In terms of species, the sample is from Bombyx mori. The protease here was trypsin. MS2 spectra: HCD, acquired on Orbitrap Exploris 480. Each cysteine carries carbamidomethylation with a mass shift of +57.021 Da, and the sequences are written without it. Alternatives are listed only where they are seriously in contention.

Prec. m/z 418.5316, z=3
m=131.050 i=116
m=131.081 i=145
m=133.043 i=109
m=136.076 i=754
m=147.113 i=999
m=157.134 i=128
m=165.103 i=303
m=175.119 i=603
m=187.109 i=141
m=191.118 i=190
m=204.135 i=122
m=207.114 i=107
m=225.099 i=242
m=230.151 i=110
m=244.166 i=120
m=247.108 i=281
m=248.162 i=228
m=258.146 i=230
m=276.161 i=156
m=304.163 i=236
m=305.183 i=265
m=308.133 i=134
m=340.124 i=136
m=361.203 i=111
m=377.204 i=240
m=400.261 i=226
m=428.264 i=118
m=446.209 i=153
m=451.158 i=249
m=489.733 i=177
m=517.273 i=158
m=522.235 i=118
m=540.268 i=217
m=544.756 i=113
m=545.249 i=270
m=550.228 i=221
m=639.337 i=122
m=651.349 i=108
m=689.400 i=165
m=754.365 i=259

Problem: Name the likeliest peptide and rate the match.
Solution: FQSHDVYTEK
Estimated confidence: 99%

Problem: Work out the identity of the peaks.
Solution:
m/z 136.076: imm Y
m/z 147.113: y1
m/z 225.099: int SH
m/z 258.146: y2-H2O
m/z 308.133: b5²⁺
m/z 340.124: int SHD
m/z 377.204: y3
m/z 489.733: y8²⁺
m/z 540.268: y4
m/z 544.756: y9-H2O²⁺
m/z 545.249: y9-NH3²⁺
m/z 639.337: y5
m/z 754.365: y6

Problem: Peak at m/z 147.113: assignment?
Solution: The ion observed at m/z 147.113 is y1. It represents the last residue (K), charge 1+.

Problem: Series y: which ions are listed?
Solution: y1, y3, y4, y5, y6 and y8.

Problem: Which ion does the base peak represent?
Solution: The peak at m/z 147.113 comes from y1, that is, the last residue (K), charge 1+.

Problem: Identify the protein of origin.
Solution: Aminopeptidase N-6 (100127057, I3VR77), residues 799 to 808 (not unique: other genes encoding it, 1).